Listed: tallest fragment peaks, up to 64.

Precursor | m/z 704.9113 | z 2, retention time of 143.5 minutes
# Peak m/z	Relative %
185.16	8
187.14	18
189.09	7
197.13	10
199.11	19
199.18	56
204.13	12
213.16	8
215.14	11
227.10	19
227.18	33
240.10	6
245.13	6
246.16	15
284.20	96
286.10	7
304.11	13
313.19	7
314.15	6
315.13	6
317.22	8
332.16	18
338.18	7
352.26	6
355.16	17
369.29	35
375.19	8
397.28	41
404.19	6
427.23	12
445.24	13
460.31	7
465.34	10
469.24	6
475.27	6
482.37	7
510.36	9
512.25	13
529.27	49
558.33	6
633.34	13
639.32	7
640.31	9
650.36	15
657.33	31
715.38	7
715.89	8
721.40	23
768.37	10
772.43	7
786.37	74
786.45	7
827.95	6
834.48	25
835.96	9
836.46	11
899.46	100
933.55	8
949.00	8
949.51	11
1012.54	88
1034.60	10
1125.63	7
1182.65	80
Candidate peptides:
#1 ILGLLLEQPGEAR, secure
PTMs: none
Elemental formula: C63H109N17O19
Error: -0.4 ppm
Explained intensity: 64%
Backbone bonds with an ion: 8 of 12
Taxon: Chlorobaculum tepidum
Neutral mass: 1407.808 Da
Peak assignments:
a2 199.18
b2 227.18
y2 246.16
b3 284.20
int. EQP 355.16
a4 369.29
b4 397.28
a5 482.37
b5 510.36
y5-NH3 512.25
y5 529.27
y6-H2O 639.32
y6-NH3 640.31
y6 657.33
y7-H2O 768.37
y7 786.37
y8 899.46
y9 1012.54
y10 1125.63
y11 1182.65

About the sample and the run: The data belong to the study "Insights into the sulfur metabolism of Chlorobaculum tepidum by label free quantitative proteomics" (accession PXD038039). Taxon: Chlorobaculum tepidum TLS. Sample conditions: material: whole cell lysate; time: 40 hours post incubation. The peptides result from digestion with trypsin. The fragmentation method was HCD.